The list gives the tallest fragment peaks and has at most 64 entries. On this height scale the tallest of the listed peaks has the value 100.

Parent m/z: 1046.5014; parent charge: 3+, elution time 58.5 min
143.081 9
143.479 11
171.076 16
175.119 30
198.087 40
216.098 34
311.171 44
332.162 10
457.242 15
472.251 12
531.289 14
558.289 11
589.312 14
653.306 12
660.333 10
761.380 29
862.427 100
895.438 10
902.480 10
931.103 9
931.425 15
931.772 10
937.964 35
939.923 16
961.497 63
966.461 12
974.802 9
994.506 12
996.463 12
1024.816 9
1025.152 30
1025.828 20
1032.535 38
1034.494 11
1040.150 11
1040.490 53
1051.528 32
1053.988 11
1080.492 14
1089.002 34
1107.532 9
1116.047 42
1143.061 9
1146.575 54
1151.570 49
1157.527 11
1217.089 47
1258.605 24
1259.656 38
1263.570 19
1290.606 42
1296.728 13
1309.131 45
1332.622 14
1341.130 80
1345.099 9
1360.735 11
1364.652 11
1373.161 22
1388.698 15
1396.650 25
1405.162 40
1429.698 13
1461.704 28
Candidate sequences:
1. (cam)-GTLQTM(ox)MAENIRDNTELNAVTTELQDR, tentative, 55%
Fragment matches: 175.119 is y1, 198.087 is b2-H2O, 216.098 is b2, 311.171 is b3-H2O, 457.242 is b4, 472.251 is y8-H2O^2+, 531.289 is y4, 558.289 is b5, 660.333 is y5, 761.380 is y6, 862.427 is y7, 937.964 is y16^2+, 939.923 is b16^2+, 961.497 is y8, 974.802 is y25^3+, 994.506 is y17^2+, 996.463 is b17^2+, 1032.535 is y9, 1040.490 is precursor-H2O^3+, 1051.528 is y18^2+, 1080.492 is b19-NH3^2+, 1089.002 is b19^2+, 1107.532 is y19-NH3^2+, 1116.047 is y19^2+, 1143.061 is y20-NH3^2+, 1146.575 is y10, 1151.570 is y20^2+, 1217.089 is y21^2+, 1258.605 is y22-CH4SO^2+, 1259.656 is y11, 1263.570 is b11, 1290.606 is y22^2+, 1309.131 is y23-CH4SO^2+, 1332.622 is y23-NH3^2+, 1341.130 is y23^2+, 1373.161 is y24-CH4SO^2+, 1388.698 is y12, 1396.650 is y24-NH3^2+, 1405.162 is y24^2+, 1429.698 is y25-CH4SO^2+, 1461.704 is y25^2+

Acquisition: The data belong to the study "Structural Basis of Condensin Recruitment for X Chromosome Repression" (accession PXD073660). Origin (species): Caenorhabditis elegans. Experimental condition: treatment: BS3 cross-linking; dose: 0.5 mM BS3; extract: in-gel trypsin digest of cross-linked bands. The protease used was trypsin. Instrument for these spectra: Orbitrap Ascend.